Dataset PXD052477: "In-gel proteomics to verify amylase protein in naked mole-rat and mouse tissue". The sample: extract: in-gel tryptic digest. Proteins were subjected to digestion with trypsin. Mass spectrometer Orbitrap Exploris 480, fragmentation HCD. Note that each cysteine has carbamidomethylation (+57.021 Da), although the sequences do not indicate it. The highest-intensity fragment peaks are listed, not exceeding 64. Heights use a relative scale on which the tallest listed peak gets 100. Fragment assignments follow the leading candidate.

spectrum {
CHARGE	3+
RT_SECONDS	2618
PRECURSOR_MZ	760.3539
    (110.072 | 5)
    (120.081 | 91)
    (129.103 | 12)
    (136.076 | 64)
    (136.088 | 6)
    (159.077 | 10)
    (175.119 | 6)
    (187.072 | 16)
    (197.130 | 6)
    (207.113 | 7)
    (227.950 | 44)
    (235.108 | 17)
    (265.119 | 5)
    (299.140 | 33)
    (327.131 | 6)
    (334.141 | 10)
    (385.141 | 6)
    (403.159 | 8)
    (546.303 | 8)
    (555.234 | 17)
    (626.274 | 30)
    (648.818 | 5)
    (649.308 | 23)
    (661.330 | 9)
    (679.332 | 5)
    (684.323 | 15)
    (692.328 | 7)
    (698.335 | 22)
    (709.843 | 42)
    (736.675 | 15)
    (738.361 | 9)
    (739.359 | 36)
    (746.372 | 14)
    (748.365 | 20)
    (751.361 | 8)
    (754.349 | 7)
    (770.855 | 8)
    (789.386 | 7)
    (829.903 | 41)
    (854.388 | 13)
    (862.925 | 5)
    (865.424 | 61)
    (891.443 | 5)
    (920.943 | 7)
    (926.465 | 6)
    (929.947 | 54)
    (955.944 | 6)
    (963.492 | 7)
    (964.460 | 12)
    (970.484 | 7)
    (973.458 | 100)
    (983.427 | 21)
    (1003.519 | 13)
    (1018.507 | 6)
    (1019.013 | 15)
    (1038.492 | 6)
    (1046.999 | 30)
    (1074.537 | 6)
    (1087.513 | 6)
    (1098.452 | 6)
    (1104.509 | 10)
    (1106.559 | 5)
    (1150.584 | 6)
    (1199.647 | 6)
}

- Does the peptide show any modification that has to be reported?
  None.

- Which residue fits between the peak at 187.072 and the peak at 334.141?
  Gap 147.069: phenylalanine (F), residue mass 147.068.

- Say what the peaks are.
  973.458 -> y16 2+; 120.081 -> imm. F; 136.076 -> imm. Y; 865.424 -> y14 2+; 929.947 -> y15 2+; 829.903 -> y13 2+; 739.359 -> y6; 626.274 -> y5; 1046.999 -> y17 2+; 649.308 -> y16 3+; 698.335 -> y17 3+; 983.427 -> y8; 748.365 -> y12 2+; 235.108 -> internal FS; 555.234 -> y4; 187.072 -> b2; 684.323 -> y11 2+; 736.675 -> y18 3+; 854.388 -> y7; 964.460 -> y16-H2O 2+; 1104.509 -> y18 2+; 334.141 -> b3; 159.077 -> a2; 770.855 -> b13 2+; 403.159 -> b4-H2O; 920.943 -> y15-H2O 2+; 754.349 -> precursor-H2O 3+; 207.113 -> internal FS-CO; 1098.452 -> y9; 1038.492 -> y17-NH3 2+; 175.119 -> y1; 862.925 -> b15 2+; 648.818 -> b11 2+

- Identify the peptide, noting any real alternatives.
  1) ADFSEAYKRLDEDLAGYCR (99%)